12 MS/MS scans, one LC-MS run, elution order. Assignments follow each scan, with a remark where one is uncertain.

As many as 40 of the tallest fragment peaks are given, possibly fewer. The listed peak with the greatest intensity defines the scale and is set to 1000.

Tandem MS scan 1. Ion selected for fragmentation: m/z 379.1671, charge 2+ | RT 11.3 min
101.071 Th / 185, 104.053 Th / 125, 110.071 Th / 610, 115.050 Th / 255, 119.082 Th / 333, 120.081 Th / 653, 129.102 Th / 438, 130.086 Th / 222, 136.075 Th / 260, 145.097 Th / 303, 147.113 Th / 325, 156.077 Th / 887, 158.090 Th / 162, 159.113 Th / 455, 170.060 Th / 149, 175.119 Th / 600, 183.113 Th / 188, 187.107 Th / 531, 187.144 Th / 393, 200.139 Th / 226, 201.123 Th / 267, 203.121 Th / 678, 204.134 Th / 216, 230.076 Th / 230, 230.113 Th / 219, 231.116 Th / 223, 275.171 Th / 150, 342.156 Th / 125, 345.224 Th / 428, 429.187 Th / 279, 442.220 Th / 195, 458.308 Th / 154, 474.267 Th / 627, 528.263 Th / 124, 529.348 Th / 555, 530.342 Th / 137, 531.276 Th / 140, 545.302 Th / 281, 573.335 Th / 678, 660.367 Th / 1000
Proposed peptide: GGDVSWH
Confidence: very strong, 98%
Fragment ions:
ion	m/z
y1 +H	156.077
y2 +W	342.156
y3 +S	429.187
y4 +V	528.263
b2 +GG	115.050
b3 +D	230.076
imm(H)	110.071

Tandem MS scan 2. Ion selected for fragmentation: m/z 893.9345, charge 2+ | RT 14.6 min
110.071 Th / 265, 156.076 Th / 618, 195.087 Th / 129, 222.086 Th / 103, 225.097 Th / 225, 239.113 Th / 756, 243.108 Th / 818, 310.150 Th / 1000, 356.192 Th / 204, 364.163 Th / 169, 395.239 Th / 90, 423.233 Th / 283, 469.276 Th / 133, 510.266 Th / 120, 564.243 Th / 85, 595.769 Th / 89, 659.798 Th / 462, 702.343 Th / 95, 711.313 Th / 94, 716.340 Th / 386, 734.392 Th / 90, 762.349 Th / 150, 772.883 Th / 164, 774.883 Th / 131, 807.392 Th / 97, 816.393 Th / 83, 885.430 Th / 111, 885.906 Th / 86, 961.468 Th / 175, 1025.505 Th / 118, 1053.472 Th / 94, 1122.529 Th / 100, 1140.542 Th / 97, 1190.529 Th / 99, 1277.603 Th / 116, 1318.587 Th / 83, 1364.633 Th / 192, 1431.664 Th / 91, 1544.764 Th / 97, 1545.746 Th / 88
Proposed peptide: THAISHDAGYHQLISH
Confidence: very strong, 99%
Fragment ions:
ion	m/z
y1 +H	156.076
y2 +S	243.108
y3 +I	356.192
y4 +L	469.276
y6 +HQ	734.392
y9 +AGY	1025.505
y10 +D	1140.542
y11 +H	1277.603
y12 +S	1364.633
y14²⁺ +AI	774.883
b2 +TH	239.113
b3 +A	310.150
b4 +I	423.233
b5 +S	510.266
b7 +HD	762.349
b10 +AGY	1053.472
b11 +H	1190.529
b11²⁺	595.769
b12 +Q	1318.587
b12²⁺	659.798
b13 +L	1431.664
b13²⁺	716.340
b14 +I	1544.764
b14²⁺	772.883
b15²⁺ +S	816.393
y2-H2O	225.097
y10-H2O	1122.529
b15-H2O²⁺	807.392
a4	395.239
imm(H)	110.071

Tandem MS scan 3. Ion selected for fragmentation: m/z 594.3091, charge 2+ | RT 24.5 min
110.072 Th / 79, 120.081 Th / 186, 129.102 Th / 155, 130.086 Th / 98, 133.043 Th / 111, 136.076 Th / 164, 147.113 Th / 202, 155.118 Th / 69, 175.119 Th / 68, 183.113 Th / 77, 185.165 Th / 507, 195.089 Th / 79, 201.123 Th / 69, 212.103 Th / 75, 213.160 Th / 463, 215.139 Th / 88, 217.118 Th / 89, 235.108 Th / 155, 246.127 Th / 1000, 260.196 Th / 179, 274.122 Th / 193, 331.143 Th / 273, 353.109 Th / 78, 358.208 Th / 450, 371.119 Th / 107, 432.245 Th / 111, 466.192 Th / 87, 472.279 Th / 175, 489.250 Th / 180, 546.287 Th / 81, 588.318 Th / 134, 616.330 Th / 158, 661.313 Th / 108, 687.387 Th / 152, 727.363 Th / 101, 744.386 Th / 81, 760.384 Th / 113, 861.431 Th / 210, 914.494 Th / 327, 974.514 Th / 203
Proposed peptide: C[+57.0215]IGLQGSPDLK
Confidence: very strong, 99%
Fragment ions:
ion	m/z
y1 +K	147.113
y2 +L	260.196
y4 +PD	472.279
y6 +GS	616.330
y7 +Q	744.386
y9 +GL	914.494
b2 +C[+57.0215]I	274.122
b3 +G	331.143
y1-H2O	129.102
y1-NH3	130.086
y7-NH3	727.363
a1	133.043
a2	246.127

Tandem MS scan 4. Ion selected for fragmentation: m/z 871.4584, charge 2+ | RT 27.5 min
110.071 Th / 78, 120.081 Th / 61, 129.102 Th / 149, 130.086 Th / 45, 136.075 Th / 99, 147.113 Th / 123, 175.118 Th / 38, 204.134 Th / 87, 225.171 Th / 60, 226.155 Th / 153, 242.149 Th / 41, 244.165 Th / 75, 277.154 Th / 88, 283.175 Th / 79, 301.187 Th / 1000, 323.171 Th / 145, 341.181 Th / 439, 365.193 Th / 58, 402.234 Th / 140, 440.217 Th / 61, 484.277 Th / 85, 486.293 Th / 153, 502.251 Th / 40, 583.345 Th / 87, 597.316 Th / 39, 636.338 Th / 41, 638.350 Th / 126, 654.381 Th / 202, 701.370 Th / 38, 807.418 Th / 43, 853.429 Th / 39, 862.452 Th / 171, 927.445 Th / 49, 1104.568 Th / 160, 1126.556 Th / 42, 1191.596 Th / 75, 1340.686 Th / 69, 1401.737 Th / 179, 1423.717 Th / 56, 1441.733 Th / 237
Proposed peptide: KPDPLSPATAQSFTPGK
Confidence: very strong, 99%
Fragment ions:
ion	m/z
y1 +K	147.113
y2 +G	204.134
y3 +P	301.187
y4 +T	402.234
y6 +SF	636.338
y11	1104.568
y12 +S	1191.596
y14 +PL	1401.737
y14²⁺	701.370
y16²⁺ +PD	807.418
b2 +KP	226.155
b3 +D	341.181
b6 +PLS	638.350
b12²⁺	597.316
b13 +F	1340.686
b14 +T	1441.733
y1-H2O	129.102
y1-NH3	130.086
y3-H2O	283.175
b3-H2O	323.171
b14-H2O	1423.717
parent-H2O²⁺	862.452
imm(F)	120.081

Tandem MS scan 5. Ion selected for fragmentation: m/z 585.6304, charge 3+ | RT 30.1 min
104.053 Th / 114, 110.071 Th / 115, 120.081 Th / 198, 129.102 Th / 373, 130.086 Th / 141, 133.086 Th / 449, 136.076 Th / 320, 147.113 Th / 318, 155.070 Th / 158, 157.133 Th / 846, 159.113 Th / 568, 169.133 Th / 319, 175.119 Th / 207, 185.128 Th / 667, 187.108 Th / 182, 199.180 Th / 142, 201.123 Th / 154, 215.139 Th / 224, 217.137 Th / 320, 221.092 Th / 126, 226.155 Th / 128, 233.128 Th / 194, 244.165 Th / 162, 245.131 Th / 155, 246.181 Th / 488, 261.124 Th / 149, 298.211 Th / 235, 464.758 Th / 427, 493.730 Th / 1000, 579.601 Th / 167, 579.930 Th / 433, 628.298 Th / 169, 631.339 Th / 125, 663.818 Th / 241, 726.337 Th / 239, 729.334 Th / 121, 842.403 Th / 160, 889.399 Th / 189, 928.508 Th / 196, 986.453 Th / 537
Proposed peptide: ALLMAGENLENHTDVK
Confidence: strong, 90%
Fragment ions:
ion	m/z
y1 +K	147.113
y2 +V	246.181
y7	842.403
y11²⁺	628.298
y12²⁺ +A	663.818
y13²⁺ +M	729.334
b2 +AL	185.128
b3 +L	298.211
y1-H2O	129.102
y1-NH3	130.086
a2	157.133
imm(M)	104.053
imm(H)	110.071

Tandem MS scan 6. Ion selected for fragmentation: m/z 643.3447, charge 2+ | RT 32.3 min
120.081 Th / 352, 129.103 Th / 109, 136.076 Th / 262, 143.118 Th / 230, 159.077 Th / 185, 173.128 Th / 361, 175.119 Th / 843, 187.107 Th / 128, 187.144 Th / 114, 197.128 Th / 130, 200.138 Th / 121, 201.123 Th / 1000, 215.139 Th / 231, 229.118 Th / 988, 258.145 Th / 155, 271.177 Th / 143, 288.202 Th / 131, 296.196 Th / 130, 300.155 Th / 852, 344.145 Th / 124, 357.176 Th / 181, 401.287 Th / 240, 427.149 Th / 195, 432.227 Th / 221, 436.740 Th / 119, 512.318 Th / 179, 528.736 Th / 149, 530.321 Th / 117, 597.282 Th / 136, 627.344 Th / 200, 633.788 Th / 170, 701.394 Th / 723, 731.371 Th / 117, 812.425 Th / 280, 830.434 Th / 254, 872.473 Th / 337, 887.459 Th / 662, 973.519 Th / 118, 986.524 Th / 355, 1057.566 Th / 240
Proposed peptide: DLAVE[+57.0215]GNEIIR
Confidence: moderate, 70%
Could also be: another sequence or form (very weak, 30%)
Fragment ions:
ion	m/z
y1 +R	175.119
y2 +I	288.202
y3 +I	401.287
y6 +GNE	701.394
y7 +E[+57.0215]	887.459
y8 +V	986.524
y9 +A	1057.566
b2 +DL	229.118
b3 +A	300.155
y2-NH3	271.177
y4-H2O	512.318
y5-NH3	627.344
a2	201.123
int(AVE[+57.0215])	357.176

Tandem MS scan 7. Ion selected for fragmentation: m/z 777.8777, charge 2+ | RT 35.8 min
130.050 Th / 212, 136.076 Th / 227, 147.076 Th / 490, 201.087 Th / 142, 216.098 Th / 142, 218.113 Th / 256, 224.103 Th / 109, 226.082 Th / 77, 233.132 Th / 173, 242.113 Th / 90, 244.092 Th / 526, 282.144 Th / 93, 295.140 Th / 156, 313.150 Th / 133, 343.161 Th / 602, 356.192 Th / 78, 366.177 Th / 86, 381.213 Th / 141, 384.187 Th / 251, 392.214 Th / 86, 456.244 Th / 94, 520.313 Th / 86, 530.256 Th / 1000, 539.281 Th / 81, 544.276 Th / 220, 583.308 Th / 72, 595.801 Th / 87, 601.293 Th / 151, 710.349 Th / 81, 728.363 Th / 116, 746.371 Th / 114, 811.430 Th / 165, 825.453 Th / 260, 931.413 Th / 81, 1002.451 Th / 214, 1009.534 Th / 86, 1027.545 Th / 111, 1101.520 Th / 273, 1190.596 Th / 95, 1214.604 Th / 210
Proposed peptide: M[+15.9949]ISNNTAVAEVFSR
Confidence: weak, 60%
Could also be: another sequence or form (weak, 40%)
Fragment ions:
ion	m/z
y11-NH3	1190.596
y11-NH3²⁺	595.801
a2	233.132

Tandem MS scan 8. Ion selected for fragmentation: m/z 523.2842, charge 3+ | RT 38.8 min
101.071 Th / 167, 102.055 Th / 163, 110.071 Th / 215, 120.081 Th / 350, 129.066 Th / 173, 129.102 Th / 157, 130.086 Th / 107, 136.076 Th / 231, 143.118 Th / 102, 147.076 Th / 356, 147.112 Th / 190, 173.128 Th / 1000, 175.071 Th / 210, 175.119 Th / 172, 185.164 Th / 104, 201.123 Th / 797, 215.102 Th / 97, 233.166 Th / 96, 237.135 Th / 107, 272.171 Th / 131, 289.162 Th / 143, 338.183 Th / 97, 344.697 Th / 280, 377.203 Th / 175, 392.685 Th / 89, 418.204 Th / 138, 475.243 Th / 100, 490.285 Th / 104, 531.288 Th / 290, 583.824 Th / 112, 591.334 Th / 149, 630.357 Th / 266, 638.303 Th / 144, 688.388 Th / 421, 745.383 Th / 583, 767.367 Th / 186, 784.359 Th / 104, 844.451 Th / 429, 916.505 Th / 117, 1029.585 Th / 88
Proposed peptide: SSQVHIDLPTLTEK
Confidence: very strong, 99%
Fragment ions:
ion	m/z
y1 +K	147.112
y3 +TE	377.203
y4 +L	490.285
y5 +T	591.334
y6 +P	688.388
y6²⁺	344.697
y8 +DL	916.505
y9 +I	1029.585
y10²⁺ +H	583.824
b2 +SS	175.071
b7	767.367
y1-H2O	129.102
y1-NH3	130.086
y4-NH3²⁺	237.135
a2	147.076
imm(Q)	101.071
imm(E)	102.055
imm(H)	110.071

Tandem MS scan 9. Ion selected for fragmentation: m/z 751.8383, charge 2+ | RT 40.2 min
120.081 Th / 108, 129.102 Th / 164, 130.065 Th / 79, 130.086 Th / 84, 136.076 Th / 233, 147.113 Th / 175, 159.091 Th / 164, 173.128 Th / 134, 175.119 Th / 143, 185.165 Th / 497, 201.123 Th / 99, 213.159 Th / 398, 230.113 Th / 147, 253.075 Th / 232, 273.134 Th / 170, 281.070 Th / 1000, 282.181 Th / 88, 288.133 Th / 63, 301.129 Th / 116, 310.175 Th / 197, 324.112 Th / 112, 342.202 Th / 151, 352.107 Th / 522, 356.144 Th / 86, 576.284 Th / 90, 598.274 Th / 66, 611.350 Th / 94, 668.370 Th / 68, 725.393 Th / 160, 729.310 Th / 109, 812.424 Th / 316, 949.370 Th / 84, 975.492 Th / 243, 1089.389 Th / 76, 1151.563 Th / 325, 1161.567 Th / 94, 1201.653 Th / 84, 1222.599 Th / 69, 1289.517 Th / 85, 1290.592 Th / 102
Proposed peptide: C[+39.9949]HAPEEIEMIYK
Confidence: weak, 40%
Could also be: another sequence or form (weak, 60%)
Fragment ions:
ion	m/z
y1 +K	147.113
y2 +Y	310.175
y9	1151.563
y9²⁺	576.284
y10 +A	1222.599
b2 +C[+39.9949]H	281.070
b3 +A	352.107
b8	949.370
y1-H2O	129.102
y1-NH3	130.086
a2	253.075
a3	324.112
int(PEE)	356.144
int(PEEIE)	598.274
int(PEEIEM)	729.310
imm(Y)	136.076

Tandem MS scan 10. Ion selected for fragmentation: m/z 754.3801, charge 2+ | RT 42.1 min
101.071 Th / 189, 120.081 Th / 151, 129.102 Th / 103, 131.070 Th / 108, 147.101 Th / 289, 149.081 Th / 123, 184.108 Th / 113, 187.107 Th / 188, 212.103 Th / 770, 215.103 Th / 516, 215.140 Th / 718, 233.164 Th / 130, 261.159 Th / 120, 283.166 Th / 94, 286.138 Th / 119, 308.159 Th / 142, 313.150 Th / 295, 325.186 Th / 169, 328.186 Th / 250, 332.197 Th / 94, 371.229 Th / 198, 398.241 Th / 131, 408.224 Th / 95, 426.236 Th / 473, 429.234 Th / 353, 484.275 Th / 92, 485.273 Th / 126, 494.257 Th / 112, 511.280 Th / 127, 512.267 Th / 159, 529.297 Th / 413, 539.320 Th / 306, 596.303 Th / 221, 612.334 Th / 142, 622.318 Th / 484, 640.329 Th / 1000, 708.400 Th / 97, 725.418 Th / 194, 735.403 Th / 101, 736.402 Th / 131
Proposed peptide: unknown

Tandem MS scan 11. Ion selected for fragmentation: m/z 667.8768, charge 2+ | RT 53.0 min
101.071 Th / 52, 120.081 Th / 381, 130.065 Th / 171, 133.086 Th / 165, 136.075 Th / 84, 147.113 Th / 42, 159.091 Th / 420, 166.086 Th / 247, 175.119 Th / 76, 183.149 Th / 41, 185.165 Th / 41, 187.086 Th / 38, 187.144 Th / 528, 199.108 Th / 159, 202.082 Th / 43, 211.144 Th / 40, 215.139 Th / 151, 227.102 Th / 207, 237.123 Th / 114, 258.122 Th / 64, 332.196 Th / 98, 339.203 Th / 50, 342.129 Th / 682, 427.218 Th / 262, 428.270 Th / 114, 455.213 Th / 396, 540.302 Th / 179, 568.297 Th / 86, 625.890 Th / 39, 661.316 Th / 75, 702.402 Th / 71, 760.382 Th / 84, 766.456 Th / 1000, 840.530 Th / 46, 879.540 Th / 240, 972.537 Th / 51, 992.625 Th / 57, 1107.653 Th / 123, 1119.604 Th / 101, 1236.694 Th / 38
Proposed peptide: TIFGNVAELLEK via the M+1 peak
Confidence: weak, 60%
Could also be: another sequence or form (weak, 40%)
Fragment ions:
ion	m/z
y1 +K	147.113
y6	702.402
y9 +GNV	972.537
y10 +F	1119.604
b2 +TI	215.139
a2	187.144
imm(F)	120.081

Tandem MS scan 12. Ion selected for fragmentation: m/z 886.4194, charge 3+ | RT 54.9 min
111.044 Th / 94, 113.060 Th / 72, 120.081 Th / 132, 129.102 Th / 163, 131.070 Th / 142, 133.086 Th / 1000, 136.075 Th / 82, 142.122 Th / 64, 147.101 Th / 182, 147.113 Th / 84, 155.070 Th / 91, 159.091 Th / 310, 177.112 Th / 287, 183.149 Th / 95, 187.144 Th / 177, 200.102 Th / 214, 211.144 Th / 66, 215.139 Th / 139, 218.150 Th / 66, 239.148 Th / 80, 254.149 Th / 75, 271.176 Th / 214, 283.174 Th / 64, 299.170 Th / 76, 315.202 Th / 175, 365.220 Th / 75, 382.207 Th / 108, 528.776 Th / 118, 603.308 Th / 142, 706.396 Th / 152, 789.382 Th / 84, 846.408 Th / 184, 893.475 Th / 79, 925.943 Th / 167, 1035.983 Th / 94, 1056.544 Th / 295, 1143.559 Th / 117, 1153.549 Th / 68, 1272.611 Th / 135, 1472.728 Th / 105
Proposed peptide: LTGTDVGYPGGLWFDPLGWGSGSPAK with a sodium ion in place of a proton (+21.982 Da) (unlocalised)
Confidence: weak, 40%
Could also be: another sequence or form (weak, 60%)
Fragment ions:
ion	m/z
y1 +K	147.113
y2 +A	218.150
y3 +P	315.202
y7	603.308
y8 +W	789.382
y9 +G	846.408
y11 +PL	1056.544
y11²⁺	528.776
y18²⁺	925.943
y20²⁺ +GY	1035.983
b2 +LT	215.139
y1-H2O	129.102
b3-H2O	254.149
a2	187.144
int(PL-CO)	183.149
int(PL)	211.144
imm(F)	120.081
imm(Y)	136.075
imm(W)	159.091

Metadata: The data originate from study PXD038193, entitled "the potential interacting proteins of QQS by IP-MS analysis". The sample analysed here came from Arabidopsis thaliana. Sample conditions: material: anthers; time: flower stage 12-15; genotype: QQS overexpression (35S:QQS-Flag); extract: anti-FLAG immunoprecipitation. The peptides result from digestion with trypsin. Spectra from LTQ, fragmentation method HCD.